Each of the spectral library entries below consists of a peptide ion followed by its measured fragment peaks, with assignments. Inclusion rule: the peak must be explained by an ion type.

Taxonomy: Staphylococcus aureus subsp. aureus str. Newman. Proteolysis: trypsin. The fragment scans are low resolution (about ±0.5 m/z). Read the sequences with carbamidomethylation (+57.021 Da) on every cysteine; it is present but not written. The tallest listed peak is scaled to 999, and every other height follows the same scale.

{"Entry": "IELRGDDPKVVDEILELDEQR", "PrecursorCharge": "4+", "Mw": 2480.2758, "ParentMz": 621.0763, "peakList": [[303.28, 24, "y2"], [432.35, 52, "y3"], [484.43, 23, "a4"], [547.30, 252, "y4"], [548.31, 32, "y4 iso1"], [565.00, 120, "b15^3+"], [608.20, 118, "b16^3+"], [611.84, 51, "b11^2+"], [660.43, 188, "y5"], [661.44, 31, "y5 iso1"], [684.37, 30, "b6"], [734.09, 190, "b13^2+"], [789.46, 167, "y6"], [790.65, 999, "b14^2+"], [799.49, 71, "b7"], [800.49, 36, "b7 iso1"], [847.15, 347, "b15^2+"], [911.76, 414, "b16^2+"]]}
Match confidence: almost certain

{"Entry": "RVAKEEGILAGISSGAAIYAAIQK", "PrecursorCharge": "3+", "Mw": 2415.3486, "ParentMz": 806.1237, "peakList": [[459.34, 176, "y4"], [530.35, 182, "y5"], [534.46, 175, "b10^2+"], [562.89, 201, "b11^2+"], [610.62, 203, "b12-18^2+"], [619.57, 466, "b12^2+"], [693.47, 777, "y6"], [697.59, 245, "b14-18^2+ or y21^3+"], [706.73, 393, "b14^2+"], [713.54, 172, "b6"], [735.23, 275, "b15^2+"], [770.32, 448, "b7 or b16^2+"], [853.66, 131, "b18-18^2+"], [860.67, 151, "y8-17"], [862.78, 727, "b18^2+"], [877.66, 501, "y8"], [878.75, 135, "y8 iso1"], [943.98, 194, "b19^2+"], [948.37, 999, "y9"], [979.78, 550, "b20^2+"], [1005.67, 729, "y10"], [1015.10, 357, "b21^2+"], [1071.88, 519, "b22^2+"], [1092.77, 629, "y11"], [1093.72, 260, "y11 iso1"], [1179.70, 667, "y12"], [1180.79, 445, "y12 iso1"], [1349.87, 194, "y14"], [1350.92, 143, "y14 iso1"]]}
Match confidence: almost certain

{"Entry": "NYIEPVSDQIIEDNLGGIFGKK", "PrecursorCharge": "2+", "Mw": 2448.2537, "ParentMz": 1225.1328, "peakList": [[706.58, 110, "y7"], [766.51, 68, "y14^2+"], [819.57, 63, "y8"], [918.53, 113, "b8"], [933.65, 218, "y9"], [934.63, 108, "y9 iso1"], [965.79, 999, "y18^2+"], [1021.19, 275, "y19-18^2+"], [1030.46, 172, "y19^2+"], [1048.77, 214, "y10"], [1087.00, 153, "y20^2+"], [1142.65, 212, "b10-17"], [1168.45, 118, "y21^2+"], [1177.72, 251, "y11"], [1178.74, 131, "y11 iso1"], [1290.81, 231, "y12"], [1291.89, 116, "y12 iso1"], [1384.72, 64, "b12-17"], [1403.90, 65, "y13"], [1405.07, 69, "y13 iso1"], [1516.78, 81, "b13"], [1532.04, 192, "y14"], [1647.02, 139, "y15"], [1734.18, 171, "y16"], [1735.11, 146, "y16 iso1"], [1833.10, 80, "y17"], [1930.23, 119, "y18"]]}
Match confidence: almost certain